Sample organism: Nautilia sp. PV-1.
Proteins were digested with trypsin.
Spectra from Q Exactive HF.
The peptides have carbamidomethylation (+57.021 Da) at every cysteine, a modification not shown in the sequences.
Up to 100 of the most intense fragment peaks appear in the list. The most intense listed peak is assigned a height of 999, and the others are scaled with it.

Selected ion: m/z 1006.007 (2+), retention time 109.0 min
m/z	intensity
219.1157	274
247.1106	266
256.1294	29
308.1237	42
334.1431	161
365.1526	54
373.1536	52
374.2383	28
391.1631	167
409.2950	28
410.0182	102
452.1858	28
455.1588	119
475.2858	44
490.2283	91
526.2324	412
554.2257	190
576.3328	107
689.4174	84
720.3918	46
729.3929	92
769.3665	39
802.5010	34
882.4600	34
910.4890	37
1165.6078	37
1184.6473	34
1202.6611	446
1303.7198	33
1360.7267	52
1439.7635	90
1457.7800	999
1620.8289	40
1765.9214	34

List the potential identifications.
{"M(ox)VSGYPGTPSSEILTTVQK": "confident, 99%"}

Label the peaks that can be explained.
1457.78 (y14), 1202.66 (y11), 526.23 (a5), 219.12 (a2), 247.11 (b2), 554.23 (b5), 391.16 (b4), 334.14 (b3), 576.33 (y5), 729.39 (y14++), 490.23 (b5-CH4SO), 1439.76 (y14-H2O), 689.42 (y6), 373.15 (b4-H2O), 1360.73 (y13), 720.39 (y14-H2O++), 475.29 (y4), 308.12 (internal SGY), 1620.83 (y15), 802.50 (y7), 1184.65 (y11-H2O), 256.13 (internal PGT), 374.24 (y3)